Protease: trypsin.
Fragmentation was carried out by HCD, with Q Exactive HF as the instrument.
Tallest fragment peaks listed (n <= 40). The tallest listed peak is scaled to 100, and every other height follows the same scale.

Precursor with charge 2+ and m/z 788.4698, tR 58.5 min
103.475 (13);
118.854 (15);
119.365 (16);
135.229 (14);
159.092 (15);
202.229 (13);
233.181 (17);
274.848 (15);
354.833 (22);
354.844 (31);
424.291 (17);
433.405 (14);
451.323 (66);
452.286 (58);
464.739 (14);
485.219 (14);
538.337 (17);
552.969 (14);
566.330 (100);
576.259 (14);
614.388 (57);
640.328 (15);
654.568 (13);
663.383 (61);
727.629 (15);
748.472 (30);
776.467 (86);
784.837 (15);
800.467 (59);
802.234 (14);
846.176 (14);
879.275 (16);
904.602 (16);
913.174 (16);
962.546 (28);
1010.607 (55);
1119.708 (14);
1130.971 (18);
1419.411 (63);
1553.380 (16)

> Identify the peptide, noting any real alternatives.
[TMTpro]-FNPLWYK[TMTpro] (prob. 99%)

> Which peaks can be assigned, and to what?
b2 = 566.33 | b4 = 776.47 | y1 = 451.32 | b3 = 663.38 | y3 = 800.47 | b1 = 452.29 | y2 = 614.39 | y5 = 1010.61 | a4 = 748.47 | b5 = 962.55 | a1 = 424.29 | a2 = 538.34 | W immonium = 159.09

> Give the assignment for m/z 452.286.
The ion b1 accounts for m/z 452.286: the first residue (F), charge 1+.

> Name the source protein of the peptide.
Ectonucleotide pyrophosphatase/phosphodiesterase family member 1 (Enpp1, P06802), residues 278 to 284.

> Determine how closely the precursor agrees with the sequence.
The calculated m/z equals 788.4626; accordingly, the error equals +9.1 ppm.

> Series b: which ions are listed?
b1, b2, b3, b4 and b5.